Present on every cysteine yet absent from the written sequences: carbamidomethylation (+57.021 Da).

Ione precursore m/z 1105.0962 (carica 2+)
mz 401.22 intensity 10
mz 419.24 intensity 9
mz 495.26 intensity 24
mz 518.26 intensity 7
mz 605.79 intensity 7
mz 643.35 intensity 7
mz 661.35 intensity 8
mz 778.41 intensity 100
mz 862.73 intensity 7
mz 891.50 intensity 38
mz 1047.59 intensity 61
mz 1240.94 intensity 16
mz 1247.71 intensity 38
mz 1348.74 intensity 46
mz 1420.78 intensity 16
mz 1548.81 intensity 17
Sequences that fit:
1) AFSLLEEATSLGVLPSVSFNK, 0.90
Molecular formula: C101H161N23O32
Monoisotopic mass: 2208.1678 Da
Bond coverage: 8 of 20
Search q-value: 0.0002
Precursor neutral mass: 2208.178 Da
Order taken from the database: A1-L4, L5-E6, E7-A8, S10-L11, G12-V13, P15-V17, S18-K21
Identified fragments: 778.41 -> y7, 1047.59 -> y10, 1348.74 -> y13, 1247.71 -> y12, 891.50 -> y8, 495.26 -> y4, 1548.81 -> y15, 401.22 -> b4-H2O, 419.24 -> b4, 661.35 -> b6, 518.26 -> int PSVSF, 643.35 -> b6-H2O

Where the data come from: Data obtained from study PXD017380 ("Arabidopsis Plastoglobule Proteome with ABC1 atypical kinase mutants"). Species: Arabidopsis thaliana. Sample conditions: strain: Col-0; time: 2.5 weeks growth; medium: soil, 16 hour photoperiod. Enzymatic digestion was performed using trypsin. Spectra from Q Exactive.